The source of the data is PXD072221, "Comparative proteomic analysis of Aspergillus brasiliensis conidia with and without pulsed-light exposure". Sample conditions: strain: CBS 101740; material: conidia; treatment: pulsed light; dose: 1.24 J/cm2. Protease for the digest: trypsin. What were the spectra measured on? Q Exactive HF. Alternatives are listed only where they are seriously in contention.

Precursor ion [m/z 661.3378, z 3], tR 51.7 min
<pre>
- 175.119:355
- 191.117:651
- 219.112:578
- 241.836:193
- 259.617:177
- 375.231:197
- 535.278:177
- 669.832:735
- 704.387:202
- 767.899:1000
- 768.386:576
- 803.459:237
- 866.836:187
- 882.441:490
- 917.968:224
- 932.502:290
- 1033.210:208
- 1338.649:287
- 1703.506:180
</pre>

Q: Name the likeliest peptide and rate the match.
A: FAAGTPVGPDHEVTLDSLR
Assignment confidence: near certain, 99%

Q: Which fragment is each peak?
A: 767.899 y(14)^2, 669.832 y(12)^2, 191.117 a(2), 219.112 b(2), 882.441 y(17)^2, 175.119 y(1), 932.502 y(8), 1338.649 y(12), 803.459 y(7), 917.968 y(18)^2, 704.387 y(6), 375.231 y(3), 535.278 y(9)^2

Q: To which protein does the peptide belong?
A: Glutamate synthase [NADH] (ASPBRDRAFT_195651, A0A1L9UMR5), residues 1825 to 1843.

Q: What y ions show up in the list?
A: y1, y3, y6, y7, y8, y9, y12, y14, y17 and y18.

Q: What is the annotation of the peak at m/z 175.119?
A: m/z 175.119 is due to y(1), that is, the last residue (R), charge 1+.

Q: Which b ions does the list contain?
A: b2.